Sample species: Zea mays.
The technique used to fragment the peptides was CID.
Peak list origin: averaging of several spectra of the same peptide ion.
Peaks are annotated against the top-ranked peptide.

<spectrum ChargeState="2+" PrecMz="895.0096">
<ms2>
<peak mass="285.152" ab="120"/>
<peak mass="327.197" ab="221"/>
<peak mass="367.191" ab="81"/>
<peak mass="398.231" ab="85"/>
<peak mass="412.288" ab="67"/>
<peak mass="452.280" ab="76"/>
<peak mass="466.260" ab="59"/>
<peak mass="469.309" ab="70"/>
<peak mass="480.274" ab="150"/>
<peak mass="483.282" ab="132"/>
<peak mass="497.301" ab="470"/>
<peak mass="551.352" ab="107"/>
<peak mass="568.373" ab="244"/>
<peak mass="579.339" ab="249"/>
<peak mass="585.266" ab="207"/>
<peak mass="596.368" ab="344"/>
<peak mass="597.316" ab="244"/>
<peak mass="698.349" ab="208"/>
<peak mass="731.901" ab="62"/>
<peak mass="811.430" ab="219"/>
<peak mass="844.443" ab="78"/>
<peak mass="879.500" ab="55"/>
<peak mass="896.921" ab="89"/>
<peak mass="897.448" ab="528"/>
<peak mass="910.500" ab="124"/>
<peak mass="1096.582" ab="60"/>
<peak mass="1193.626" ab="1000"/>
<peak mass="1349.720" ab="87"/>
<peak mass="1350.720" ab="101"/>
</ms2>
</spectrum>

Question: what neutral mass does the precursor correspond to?
Neutral mass = 2 × (m/z − 1.00728) = 1788.005 Da.

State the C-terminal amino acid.
R (arginine).

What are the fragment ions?
585.266 (y5); 698.349 (y6); 811.430 (y7); 910.500 (y8); 1096.582 (y9); 1193.626 (y10); 597.316 (y10++); 1349.720 (y12); 731.901 (y13++); 327.197 (b3); 497.301 (b5); 596.368 (b6); 879.500 (b8); 480.274 (b5-NH3); 579.339 (b6-NH3); 469.309 (a5); 568.373 (a6); 285.152 (int(NLG)); 1350.720 (y12 M+1)

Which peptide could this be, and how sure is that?
LVNLGVPWVILGHSER
Assignment confidence: 99%
Alternatives: none in contention